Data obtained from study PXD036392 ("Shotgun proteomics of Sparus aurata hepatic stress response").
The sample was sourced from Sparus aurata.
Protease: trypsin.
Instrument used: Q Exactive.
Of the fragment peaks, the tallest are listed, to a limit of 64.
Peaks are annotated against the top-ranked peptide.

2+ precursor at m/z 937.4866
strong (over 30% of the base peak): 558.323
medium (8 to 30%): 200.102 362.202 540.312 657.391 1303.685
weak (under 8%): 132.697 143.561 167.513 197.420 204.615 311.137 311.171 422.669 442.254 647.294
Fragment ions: 200.102: b2 | 311.171: internal-PVN | 362.202: y3 | 540.312: y5-H2O | 558.323: y5 | 657.391: y6 | 1303.685: y11
Sequence: AQNSGLFEQEIVPVNTK, probability 0.90
Modifications: none
Molecular formula: C82H132N22O28
Intensity explained: 76%
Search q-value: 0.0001
From protein: Acetyl-CoA acyltransferase 1 (ACAA1, A0A671VMM4)
Position in protein: 211-227
Protein's organism: Sparus aurata
Measured neutral mass: 1872.959 Da